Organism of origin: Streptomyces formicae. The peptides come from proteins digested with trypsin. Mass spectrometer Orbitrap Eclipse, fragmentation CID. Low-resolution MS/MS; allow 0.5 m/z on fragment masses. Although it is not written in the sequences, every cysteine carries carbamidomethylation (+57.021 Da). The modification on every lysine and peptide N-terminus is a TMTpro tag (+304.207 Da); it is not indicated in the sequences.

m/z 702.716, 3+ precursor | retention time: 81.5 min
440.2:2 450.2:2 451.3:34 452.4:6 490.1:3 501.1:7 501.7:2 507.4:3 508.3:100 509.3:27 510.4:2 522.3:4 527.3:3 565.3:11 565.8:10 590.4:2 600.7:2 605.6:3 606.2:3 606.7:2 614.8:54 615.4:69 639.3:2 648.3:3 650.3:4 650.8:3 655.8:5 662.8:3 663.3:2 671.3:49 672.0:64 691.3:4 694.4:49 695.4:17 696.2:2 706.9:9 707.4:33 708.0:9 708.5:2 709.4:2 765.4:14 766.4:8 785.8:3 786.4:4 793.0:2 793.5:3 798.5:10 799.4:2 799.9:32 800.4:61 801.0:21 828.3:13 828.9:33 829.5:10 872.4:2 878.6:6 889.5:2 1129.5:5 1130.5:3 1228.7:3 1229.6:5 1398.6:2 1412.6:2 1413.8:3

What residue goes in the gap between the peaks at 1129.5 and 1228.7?
A difference of 99.2 is observed; it matches valine (V), residue mass 99.1.

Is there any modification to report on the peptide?
Nope.

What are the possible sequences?
TTDSYEQVLAWGK (99%)

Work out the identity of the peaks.
451.3 is y1 | 452.4 is y1 iso1 | 507.4 is b2 | 508.3 is y2 | 509.3 is y2 iso1 | 565.3 is b7++ | 614.8 is b8++ | 671.3 is b9++ | 691.3 is b4-H2O | 694.4 is y3 | 695.4 is y3 iso1 | 706.9 is b10++ | 709.4 is b4 | 765.4 is y4 | 766.4 is y4 iso1 | 799.9 is b11++ | 828.9 is b12++ | 872.4 is b5 | 878.6 is y5 | 1129.5 is b7 | 1130.5 is b7 iso1 | 1228.7 is b8 | 1412.6 is b10

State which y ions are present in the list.
y1, y2, y3, y4 and y5.

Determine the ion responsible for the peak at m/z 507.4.
m/z 507.4 corresponds to b2, i.e. the first 2 residues (TT), charge 1+.